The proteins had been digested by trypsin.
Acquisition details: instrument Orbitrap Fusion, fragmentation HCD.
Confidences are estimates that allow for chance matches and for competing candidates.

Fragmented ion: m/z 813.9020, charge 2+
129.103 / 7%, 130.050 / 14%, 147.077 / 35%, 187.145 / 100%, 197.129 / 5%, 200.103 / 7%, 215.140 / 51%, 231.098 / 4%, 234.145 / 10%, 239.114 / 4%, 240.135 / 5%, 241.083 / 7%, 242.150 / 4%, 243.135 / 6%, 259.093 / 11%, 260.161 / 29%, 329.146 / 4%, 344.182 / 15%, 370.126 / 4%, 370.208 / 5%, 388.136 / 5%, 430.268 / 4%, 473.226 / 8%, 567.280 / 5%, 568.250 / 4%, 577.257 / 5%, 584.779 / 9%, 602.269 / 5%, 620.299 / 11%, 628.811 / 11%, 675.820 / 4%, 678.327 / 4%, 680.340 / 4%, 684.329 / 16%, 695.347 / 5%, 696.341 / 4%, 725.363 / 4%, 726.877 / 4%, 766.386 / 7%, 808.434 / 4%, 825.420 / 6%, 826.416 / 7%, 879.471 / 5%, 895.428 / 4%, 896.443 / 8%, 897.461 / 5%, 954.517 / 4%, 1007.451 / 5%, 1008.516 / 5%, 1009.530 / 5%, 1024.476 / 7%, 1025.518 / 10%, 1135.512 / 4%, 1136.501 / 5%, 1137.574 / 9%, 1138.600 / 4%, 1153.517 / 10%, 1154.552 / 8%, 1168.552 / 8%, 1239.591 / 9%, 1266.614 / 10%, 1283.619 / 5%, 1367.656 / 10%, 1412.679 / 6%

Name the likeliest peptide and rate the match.
TLEEEAKTHEAQIQ (99%)

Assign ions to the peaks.
130.050 (y1-NH3), 147.077 (y1), 187.145 (a2), 197.129 (b2-H2O), 200.103 (int(AQ)), 215.140 (b2), 231.098 (int(EE-CO)), 239.114 (int(TH)), 241.083 (int(EE-H2O)), 242.150 (y2-H2O), 243.135 (y2-NH3), 259.093 (int(EE)), 260.161 (y2), 329.146 (int(EAQ)), 344.182 (b3), 370.126 (int(EEE-H2O)), 370.208 (y3-H2O), 388.136 (int(EEE)), 473.226 (b4), 584.779 (b10++), 602.269 (b5), 620.299 (b11++), 675.820 (b12-NH3++), 684.329 (b12++), 725.363 (y6), 826.416 (y7), 1008.516 (y9-NH3), 1168.552 (b10), 1239.591 (b11), 1266.614 (y11-NH3), 1283.619 (y11), 1367.656 (b12), 1412.679 (y12)

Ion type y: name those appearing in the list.
y1, y2, y6, y7, y11 and y12.